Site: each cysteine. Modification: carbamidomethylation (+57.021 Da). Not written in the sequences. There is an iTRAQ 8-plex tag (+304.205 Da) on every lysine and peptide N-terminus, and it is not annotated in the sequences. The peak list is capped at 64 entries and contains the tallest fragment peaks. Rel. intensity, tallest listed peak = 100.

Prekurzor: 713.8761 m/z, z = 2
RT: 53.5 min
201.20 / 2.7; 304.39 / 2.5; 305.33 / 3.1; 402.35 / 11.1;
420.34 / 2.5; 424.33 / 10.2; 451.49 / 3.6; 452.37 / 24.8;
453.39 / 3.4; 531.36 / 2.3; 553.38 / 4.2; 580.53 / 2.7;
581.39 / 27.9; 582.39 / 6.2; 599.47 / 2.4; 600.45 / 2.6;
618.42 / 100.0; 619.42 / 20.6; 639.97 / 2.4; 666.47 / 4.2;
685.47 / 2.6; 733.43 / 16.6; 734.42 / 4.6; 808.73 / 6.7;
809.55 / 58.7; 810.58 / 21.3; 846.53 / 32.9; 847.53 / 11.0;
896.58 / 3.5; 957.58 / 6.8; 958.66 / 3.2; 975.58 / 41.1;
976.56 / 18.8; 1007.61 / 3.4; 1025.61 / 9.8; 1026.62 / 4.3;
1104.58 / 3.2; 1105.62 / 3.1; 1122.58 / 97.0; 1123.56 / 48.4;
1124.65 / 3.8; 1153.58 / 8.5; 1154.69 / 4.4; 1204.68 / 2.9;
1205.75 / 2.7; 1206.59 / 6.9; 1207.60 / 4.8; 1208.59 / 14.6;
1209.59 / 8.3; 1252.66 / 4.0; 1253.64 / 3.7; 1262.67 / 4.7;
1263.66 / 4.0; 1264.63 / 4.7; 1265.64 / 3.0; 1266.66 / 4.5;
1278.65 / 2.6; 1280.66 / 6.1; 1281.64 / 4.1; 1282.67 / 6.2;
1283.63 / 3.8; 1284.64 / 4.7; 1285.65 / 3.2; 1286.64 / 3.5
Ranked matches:
1. FELDSEQVR (99%)
Molecular formula: C55[13C]7H99N16[15N]O21
Bond coverage: 8 of 8
Protein match: N-alpha-acetyltransferase 35, NatC auxiliary subunit (Naa35, Q6DKG0)
Marked peaks: y3 at 402.35 | a1 at 424.33 | b1 at 452.37 | b1 iso1 at 453.39 | y4 at 531.36 | a2 at 553.38 | b2 at 581.39 | b2 iso1 at 582.39 | y5-18 at 600.45 | y5 at 618.42 | y5 iso1 at 619.42 | a3 at 666.47 | y6 at 733.43 | y6 iso1 at 734.42 | b4 at 809.55 | b4 iso1 at 810.58 | y7 at 846.53 | y7 iso1 at 847.53 | b5 at 896.58 | y8-18 at 957.58 | y8-18 iso1 at 958.66 | y8 at 975.58 | y8 iso1 at 976.56 | b6-18 at 1007.61 | b6 at 1025.61 | b6 iso1 at 1026.62 | b7 at 1153.58 | b7 iso1 at 1154.69 | b8 at 1252.66 | b8 iso1 at 1253.64

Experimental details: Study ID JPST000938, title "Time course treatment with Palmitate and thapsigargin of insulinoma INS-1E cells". Source species: Rattus rattus. Conditions of this sample: material: INS-1E insulinoma cells; strain: INS-1E. Peptides were produced with trypsin as the protease. Note that the data were acquired on LTQ Orbitrap Velos with CID fragmentation. The fragment scans are low resolution (about ±0.5 m/z).